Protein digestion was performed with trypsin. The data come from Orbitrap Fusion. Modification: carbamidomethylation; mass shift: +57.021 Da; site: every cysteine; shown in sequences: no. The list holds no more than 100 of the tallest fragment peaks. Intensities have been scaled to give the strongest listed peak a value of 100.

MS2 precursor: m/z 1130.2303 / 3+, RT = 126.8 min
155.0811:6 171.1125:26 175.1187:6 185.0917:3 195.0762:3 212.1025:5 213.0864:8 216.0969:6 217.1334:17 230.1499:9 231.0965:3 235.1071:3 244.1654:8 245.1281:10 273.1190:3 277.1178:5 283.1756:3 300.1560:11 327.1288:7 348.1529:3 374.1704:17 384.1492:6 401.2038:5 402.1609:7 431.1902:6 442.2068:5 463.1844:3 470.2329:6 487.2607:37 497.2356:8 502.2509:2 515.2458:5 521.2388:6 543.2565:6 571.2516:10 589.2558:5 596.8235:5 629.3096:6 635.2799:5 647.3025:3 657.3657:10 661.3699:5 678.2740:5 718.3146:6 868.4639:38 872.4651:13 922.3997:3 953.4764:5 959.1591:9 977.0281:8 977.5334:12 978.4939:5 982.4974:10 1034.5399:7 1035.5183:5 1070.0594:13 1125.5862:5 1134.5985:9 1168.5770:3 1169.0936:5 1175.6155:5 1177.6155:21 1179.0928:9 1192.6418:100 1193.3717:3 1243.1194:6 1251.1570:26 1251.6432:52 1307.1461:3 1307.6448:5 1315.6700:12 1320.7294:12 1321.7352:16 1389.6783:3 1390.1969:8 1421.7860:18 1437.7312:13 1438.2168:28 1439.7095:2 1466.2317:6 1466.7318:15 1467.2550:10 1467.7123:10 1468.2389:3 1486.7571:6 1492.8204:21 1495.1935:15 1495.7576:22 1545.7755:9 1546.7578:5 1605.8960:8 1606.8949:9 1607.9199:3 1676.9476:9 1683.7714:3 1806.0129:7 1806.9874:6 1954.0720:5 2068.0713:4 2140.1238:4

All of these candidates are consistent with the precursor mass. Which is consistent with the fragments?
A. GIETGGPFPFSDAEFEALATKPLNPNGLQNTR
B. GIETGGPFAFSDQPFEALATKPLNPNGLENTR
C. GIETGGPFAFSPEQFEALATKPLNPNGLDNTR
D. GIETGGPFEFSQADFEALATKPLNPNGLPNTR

It is D, GIETGGPFEFSQADFEALATKPLNPNGLPNTR.

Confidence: 0.99
Fragment matches:
  155.08 int(GP)
  171.11 b2
  175.12 y1
  212.10 int(NP)
  213.09 int(ET-H2O)
  216.10 int(SQ)
  217.13 int(PF-CO)
  230.15 int(TK)
  231.10 int(ET)
  235.11 int(FS)
  245.13 int(PF)
  277.12 int(FE)
  300.16 b3
  348.15 int(FEA)
  374.17 int(PFE)
  401.20 b4
  402.16 int(SQAD)
  431.19 int(GPFE)
  463.18 int(ADFE)
  470.23 y4-NH3
  487.26 y4
  497.24 b6-H2O
  515.25 b6
  521.24 int(PFEF)
  596.82 y11 2+
  657.37 y6
  868.46 y8
  977.03 y18 2+
  977.53 y18 2+ isotope
  982.50 y9
  1034.54 y19 2+
  1070.06 y20 2+
  1125.59 y21-NH3 2+
  1169.09 y22-NH3 2+
  1175.62 y11-NH3
  1177.62 y22 2+
  1192.64 y11
  1251.16 y23 2+
  1307.15 y24-NH3 2+
  1307.64 y24-NH3 2+ isotope
  1315.67 y24 2+
  1320.73 y12
  1321.74 y12 isotope
  1421.79 y13
  1437.73 y26 2+
  1466.23 y27 2+
  1466.73 y27 2+ isotope
  1492.82 y14
  1605.90 y15
  1606.89 y15 isotope
  1676.95 y16
  2068.07 y19